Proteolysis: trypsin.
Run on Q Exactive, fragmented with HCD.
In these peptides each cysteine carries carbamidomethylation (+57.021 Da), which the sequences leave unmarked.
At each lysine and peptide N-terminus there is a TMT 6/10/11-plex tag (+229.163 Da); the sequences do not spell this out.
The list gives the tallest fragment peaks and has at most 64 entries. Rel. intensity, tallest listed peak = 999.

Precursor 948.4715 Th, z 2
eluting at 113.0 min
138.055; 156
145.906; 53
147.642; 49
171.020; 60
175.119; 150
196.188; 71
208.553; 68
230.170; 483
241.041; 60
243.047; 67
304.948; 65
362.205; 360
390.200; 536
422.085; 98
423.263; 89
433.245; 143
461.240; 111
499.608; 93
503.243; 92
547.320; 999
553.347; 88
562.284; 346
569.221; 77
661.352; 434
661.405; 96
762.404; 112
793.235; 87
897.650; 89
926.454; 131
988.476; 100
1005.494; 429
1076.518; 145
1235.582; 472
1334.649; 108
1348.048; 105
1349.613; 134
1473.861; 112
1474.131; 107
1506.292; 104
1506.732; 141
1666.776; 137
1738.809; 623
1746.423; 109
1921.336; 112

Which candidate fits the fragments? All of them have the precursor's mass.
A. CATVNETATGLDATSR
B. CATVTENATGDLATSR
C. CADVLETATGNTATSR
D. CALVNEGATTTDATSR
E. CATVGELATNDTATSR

Answer: B

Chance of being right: 99%
Ion assignments: 547.32 -> y5, 390.20 -> b1, 230.17 -> intact tag, 1235.58 -> y12, 661.35 -> b4, 1005.49 -> b7, 362.21 -> a1, 562.28 -> b3, 175.12 -> y1, 1076.52 -> b8, 433.25 -> a2, 1506.73 -> y15, 1349.61 -> b11, 762.40 -> b5, 461.24 -> b2, 1334.65 -> y13, 503.24 -> y10(2+)